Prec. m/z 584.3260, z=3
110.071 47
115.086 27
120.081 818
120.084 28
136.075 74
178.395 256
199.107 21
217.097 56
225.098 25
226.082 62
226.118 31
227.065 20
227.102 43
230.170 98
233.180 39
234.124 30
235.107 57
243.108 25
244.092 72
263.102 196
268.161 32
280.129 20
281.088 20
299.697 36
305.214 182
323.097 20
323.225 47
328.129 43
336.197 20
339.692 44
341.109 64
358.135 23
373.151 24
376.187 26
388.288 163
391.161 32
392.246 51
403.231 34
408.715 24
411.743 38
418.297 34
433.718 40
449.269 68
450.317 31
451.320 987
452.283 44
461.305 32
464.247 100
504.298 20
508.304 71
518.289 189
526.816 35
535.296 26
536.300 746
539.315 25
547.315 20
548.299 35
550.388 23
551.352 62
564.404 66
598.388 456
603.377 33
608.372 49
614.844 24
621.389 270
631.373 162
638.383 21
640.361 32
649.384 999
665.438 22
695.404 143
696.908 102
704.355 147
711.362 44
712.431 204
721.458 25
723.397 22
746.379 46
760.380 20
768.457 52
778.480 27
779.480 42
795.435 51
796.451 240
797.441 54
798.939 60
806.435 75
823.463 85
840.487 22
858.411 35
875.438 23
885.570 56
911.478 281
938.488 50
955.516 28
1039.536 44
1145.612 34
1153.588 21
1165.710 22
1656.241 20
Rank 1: (+304.21)-SGSIFDQNFK(+304.21) 99%
Calculated mass: 1749.9547 Da | Share of listed intensity explained: 68% | Protein: Protein PSP2 (PSP2, P50109) | Location: 156-165
Annotated peaks:
y1 451.320
y2 598.388
y2²⁺ 299.697
y3 712.431
y4 840.487
y5 955.516
b1 392.246
b2 449.269
b3 536.300
b4 649.384
b5 796.451
b6 911.478
b7 1039.536
b8 1153.588
y3-NH3 695.404
y4-NH3 823.463
y5-NH3 938.488
b3-H2O 518.289
b4-H2O 631.373
a3 508.304
a4 621.389
a5 768.457
internal-FD-CO 235.107
internal-QN 243.108
internal-DQ 244.092
internal-FD 263.102
internal-DQN 358.135
internal-IFD 376.187
internal-FDQ 391.161
immonium F 120.081
intact tag 305.214

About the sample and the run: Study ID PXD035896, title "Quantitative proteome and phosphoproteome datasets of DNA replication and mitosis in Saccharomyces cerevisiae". Origin (species): Saccharomyces cerevisiae. Conditions of this sample: strain: W303; material: cells; genotype: wild type; medium: YEPD (yeast extract, peptone, glucose); method: TMT isobaric labelling. The protease here was trypsin. Fragmentation technique: HCD.